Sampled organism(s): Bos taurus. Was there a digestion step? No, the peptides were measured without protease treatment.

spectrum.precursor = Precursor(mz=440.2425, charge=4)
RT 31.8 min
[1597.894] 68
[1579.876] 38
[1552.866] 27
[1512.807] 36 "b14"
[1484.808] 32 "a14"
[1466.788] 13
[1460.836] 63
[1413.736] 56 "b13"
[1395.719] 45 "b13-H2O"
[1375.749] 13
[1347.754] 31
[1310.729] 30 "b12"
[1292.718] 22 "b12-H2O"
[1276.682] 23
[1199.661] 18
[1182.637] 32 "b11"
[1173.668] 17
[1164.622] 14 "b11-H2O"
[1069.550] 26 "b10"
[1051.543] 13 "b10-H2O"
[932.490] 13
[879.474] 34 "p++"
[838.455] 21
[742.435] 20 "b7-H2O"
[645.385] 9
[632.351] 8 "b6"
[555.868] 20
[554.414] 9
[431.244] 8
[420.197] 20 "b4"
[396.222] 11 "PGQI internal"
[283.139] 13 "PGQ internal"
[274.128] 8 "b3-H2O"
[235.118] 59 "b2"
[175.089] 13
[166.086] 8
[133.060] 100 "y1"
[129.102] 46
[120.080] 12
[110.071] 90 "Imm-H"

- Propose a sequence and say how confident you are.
  HPGQIVKHGDIKCVLN
ID confidence: 99%

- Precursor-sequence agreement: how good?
  Error in ppm: +0.1 (calculated m/z 440.2424).